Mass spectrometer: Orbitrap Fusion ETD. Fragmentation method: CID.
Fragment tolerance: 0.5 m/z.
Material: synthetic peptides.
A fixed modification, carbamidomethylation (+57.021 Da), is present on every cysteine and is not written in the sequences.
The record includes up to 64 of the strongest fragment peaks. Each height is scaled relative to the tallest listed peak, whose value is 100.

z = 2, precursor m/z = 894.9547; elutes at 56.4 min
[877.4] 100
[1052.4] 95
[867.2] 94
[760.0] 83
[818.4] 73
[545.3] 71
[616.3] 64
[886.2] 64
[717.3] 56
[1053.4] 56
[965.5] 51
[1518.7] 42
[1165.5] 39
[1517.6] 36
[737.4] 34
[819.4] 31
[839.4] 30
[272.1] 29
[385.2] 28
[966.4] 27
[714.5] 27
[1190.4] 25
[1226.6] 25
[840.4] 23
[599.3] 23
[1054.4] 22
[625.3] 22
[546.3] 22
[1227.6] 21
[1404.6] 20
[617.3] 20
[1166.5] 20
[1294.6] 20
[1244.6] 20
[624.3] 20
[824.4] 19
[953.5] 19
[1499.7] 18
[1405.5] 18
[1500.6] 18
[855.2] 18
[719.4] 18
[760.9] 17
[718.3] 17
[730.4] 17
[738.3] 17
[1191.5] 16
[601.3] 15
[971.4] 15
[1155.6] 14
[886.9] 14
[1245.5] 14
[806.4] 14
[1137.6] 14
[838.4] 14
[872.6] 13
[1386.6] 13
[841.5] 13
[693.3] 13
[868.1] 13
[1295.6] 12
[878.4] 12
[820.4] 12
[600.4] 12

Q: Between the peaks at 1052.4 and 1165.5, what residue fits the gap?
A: A gap of 113.1 fits leucine or isoleucine (L/I), residue mass 113.1.

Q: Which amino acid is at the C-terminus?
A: That is arginine (R).

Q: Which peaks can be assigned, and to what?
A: y2 272.1 | y3 385.2 | y4 545.3 | y5 616.3 | y6 717.3 | y7 818.4 | y8 965.5 | y9 1052.4 | y10 1165.5 | y11 1294.6 | b5 624.3 | b6 737.4 | b7 824.4 | b8 971.4 | b11 1244.6 | b12 1404.6 | b13 1517.6 | y5-NH3 599.3 | b6-H2O 719.4 | b7-H2O 806.4 | b8-H2O 953.5 | b10-H2O 1155.6 | b11-H2O 1226.6 | b12-H2O 1386.6 | b13-H2O 1499.7 | precursor-H2O++ 886.2 | y4 13C 546.3 | y5-NH3 13C 600.4 | y5 13C 617.3 | y6 13C 718.3 | b6 13C 738.3 | y7 13C 819.4 | y8 13C 966.4 | y9 13C 1053.4 | y10 13C 1166.5 | b11-H2O 13C 1227.6 | b11 13C 1245.5 | y11 13C 1295.6 | b12 13C 1405.5 | b13-H2O 13C 1500.6 | b13 13C 1518.7

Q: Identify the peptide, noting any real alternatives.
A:
  FSFLEISFTTACIPR - 99%